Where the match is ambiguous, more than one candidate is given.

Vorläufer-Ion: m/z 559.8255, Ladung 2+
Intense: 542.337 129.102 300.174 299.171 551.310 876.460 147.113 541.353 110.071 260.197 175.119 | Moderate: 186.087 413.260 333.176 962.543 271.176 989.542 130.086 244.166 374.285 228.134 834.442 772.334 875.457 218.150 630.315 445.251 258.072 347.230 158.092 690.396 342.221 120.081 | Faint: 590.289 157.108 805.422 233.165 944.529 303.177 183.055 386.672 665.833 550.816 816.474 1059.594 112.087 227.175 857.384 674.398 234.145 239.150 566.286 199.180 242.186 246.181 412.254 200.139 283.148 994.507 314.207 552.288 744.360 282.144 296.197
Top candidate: RKFIEAAQR
Reliability: almost certain, 99%
Modifications: none; Calculated mass: 1117.6356 Da; Precursor error: +0.7 ppm; Intensity explained: 18%; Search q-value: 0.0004; Protein match: COP9 signalosome complex subunit 4 (COPS4, Q9BT78); Observed mass: 1117.636 Da
Explained peaks: 551.310 -> precursor-NH3++; 175.119 -> y1; 962.543 -> y8; 834.442 -> y7; 445.251 -> y4; 158.092 -> y1-NH3; 120.081 -> Imm-F; 157.108 -> y1-H2O; 944.529 -> b8; 303.177 -> y2; 550.816 -> precursor-H2O++; 816.474 -> b7; 112.087 -> Imm-R-NH3; 674.398 -> b5

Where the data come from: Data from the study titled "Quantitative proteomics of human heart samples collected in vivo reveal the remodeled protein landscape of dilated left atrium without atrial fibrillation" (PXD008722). Origin (species): Homo sapiens. Experimental condition: material: right atrium biopsy; clinical group: mitral valve regurgitation; fraction: 8. Protease for the digest: trypsin. Mass spectrometer: Q Exactive. Fragmentation method: HCD.